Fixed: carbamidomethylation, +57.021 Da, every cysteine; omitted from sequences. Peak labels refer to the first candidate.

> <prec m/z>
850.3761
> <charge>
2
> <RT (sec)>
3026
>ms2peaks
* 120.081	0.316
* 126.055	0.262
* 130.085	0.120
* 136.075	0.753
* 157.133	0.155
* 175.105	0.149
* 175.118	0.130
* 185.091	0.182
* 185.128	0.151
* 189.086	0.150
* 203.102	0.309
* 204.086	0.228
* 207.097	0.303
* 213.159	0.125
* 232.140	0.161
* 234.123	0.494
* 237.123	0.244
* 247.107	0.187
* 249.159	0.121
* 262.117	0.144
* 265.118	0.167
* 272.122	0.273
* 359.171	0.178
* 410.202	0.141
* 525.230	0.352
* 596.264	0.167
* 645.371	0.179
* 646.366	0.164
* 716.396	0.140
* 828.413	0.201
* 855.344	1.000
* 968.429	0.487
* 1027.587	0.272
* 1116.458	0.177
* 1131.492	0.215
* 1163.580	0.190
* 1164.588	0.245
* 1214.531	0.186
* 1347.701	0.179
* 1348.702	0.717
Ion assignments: {"207.10": "y2", "262.12": "b2", "359.17": "b3", "1116.46": "b11", "189.09": "y2-H2O", "234.12": "a2", "410.20": "internal PPSQ", "525.23": "internal PPSQD", "596.26": "internal PPSQDA", "120.08": "F immonium", "136.08": "Y immonium"}
Sequence: NFPPSQDASGDLYTTS
ID confidence: likely, 70%
Next best: none in contention

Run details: Species of origin: Homo sapiens. Protease used: trypsin. MS/MS on Q Exactive, fragmentation by HCD.